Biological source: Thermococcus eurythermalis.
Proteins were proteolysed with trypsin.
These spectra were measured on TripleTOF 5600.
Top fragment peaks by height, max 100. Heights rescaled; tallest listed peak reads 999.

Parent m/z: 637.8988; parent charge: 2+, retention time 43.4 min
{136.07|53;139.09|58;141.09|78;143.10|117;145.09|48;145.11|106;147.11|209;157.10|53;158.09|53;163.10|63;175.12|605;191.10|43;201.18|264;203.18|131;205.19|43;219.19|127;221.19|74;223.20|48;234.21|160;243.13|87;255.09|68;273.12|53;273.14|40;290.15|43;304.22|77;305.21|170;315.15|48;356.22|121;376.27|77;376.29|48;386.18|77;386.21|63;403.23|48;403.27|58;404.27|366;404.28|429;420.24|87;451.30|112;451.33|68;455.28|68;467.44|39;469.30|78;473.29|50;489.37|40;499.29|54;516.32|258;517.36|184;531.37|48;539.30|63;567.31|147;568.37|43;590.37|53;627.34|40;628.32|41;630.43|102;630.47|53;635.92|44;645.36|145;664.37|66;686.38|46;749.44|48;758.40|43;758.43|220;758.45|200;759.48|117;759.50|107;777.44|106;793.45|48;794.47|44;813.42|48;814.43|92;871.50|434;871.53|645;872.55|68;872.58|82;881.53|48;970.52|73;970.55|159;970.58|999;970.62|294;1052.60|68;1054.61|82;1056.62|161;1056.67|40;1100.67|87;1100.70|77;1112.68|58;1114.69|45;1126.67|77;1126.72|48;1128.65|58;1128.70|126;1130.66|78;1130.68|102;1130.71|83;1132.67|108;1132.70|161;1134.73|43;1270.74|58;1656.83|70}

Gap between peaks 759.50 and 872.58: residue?
The step is 113.08; leucine or isoleucine (L/I) has residue mass 113.08 and matches it.

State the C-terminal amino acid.
The residue is arginine (R).

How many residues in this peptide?
Number of residues: 8.

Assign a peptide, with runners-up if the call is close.
[iTRAQ8plex]-VIIEILDR
ID confidence: high

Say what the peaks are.
- y1, 175.12
- y2, 290.15
- y3, 403.23
- y4, 516.32
- y5, 645.36
- y6, 758.43
- y7, 871.53
- b1, 404.28
- b2, 517.36
- b4, 759.50
- b5, 872.58
- b7, 1100.70
- y2-NH3, 273.12
- y3-NH3, 386.21
- y4-NH3, 499.29
- y5-H2O, 627.34
- y5-NH3, 628.32
- a1, 376.29
- a2, 489.37
- int(IIE), 356.22
- int(IIEI), 469.30

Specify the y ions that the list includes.
y1, y2, y3, y4, y5, y6 and y7.